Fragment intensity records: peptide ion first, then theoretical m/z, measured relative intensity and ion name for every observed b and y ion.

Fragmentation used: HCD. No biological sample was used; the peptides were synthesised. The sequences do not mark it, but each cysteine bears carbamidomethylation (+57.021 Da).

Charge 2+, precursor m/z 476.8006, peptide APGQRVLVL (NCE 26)
132.102 = 18 = y1; 169.097 = 10 = b2; 226.119 = 2 = b3; 231.170 = 23 = y2; 305.177 = 5 = b6^2; 354.177 = 1 = b4; 361.719 = 44 = b7^2; 411.253 = 59 = b8^2
441.282 = 100 = y8^2; 510.278 = 3 = b5; 599.424 = 4 = y5; 609.347 = 9 = b6; 722.431 = 49 = b7; 727.482 = 4 = y6; 784.504 = 42 = y7; 821.499 = 27 = b8
881.557 = 8 = y8

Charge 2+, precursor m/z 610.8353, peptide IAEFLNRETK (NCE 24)
185.128 = 67 = b2; 248.160 = 100 = y2; 314.171 = 33 = b3; 454.253 = 33 = y7^2; 518.775 = 100 = y8^2; 554.293 = 100 = y9^2; 647.347 = 33 = y5; 760.431 = 33 = y6
907.500 = 67 = y7; 973.510 = 100 = b8; 1036.542 = 67 = y8

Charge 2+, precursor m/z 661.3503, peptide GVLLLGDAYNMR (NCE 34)
157.097 = 14 = b2; 175.119 = 31 = y1; 270.181 = 70 = b3; 306.159 = 3 = y2; 383.265 = 15 = b4; 583.266 = 7 = y4; 654.303 = 47 = y5; 769.330 = 11 = y6
826.351 = 100 = y7; 939.435 = 77 = y8; 1052.519 = 27 = y9; 1165.603 = 4 = y10

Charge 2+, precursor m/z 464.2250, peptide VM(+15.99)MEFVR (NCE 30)
175.119 = 11 = y1; 247.111 = 16 = b2; 274.187 = 3 = y2; 414.691 = 9 = y6^2; 421.256 = 17 = y3; 550.298 = 20 = y4; 681.339 = 100 = y5; 828.374 = 19 = y6

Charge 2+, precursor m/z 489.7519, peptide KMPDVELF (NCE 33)
166.086 = 100 = y1; 260.143 = 6 = b2; 279.170 = 22 = y2; 472.222 = 13 = b4; 571.291 = 21 = b5; 700.333 = 49 = b6; 813.417 = 12 = b7

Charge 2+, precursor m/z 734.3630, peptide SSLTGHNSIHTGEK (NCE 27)
147.113 = 7 = y1; 276.155 = 7 = y2; 333.177 = 50 = y3; 389.203 = 14 = b4; 434.225 = 61 = y4; 511.754 = 36 = y9^2; 540.265 = 36 = y10^2; 571.283 = 50 = y5
583.283 = 43 = b6; 590.789 = 100 = y11^2; 647.331 = 82 = y12^2; 661.310 = 89 = b13^2; 690.847 = 11 = y13^2; 697.326 = 25 = b7; 771.400 = 32 = y7; 784.358 = 7 = b8
885.442 = 68 = y8; 897.442 = 32 = b9; 1022.501 = 46 = y9; 1034.501 = 61 = b10; 1079.523 = 86 = y10; 1135.549 = 7 = b11; 1180.571 = 54 = y11; 1192.571 = 7 = b12

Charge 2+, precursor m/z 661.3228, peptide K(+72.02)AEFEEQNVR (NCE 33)
175.119 = 25 = y1; 272.160 = 37 = b2; 274.187 = 4 = y2; 388.230 = 6 = y3; 401.203 = 44 = b3; 516.289 = 12 = y4; 548.271 = 4 = b4; 645.331 = 24 = y5
774.374 = 37 = y6; 921.442 = 68 = y7; 1050.485 = 100 = y8; 1121.522 = 59 = y9

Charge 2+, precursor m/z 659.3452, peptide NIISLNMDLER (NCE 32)
175.119 = 14 = y1; 228.134 = 73 = b2; 304.162 = 3 = y2; 341.218 = 16 = b3; 417.246 = 16 = y3; 428.250 = 4 = b4; 532.273 = 7 = y4; 663.313 = 11 = y5
777.356 = 31 = y6; 890.440 = 21 = y7; 977.472 = 100 = y8; 1090.556 = 98 = y9

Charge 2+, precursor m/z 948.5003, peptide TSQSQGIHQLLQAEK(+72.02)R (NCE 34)
175.119 = 69 = y1; 375.235 = 77 = y2; 504.278 = 55 = y3; 575.315 = 80 = y4; 703.373 = 86 = y5; 790.431 = 11 = y13^2; 816.457 = 100 = y6; 929.541 = 60 = y7
1057.600 = 73 = y8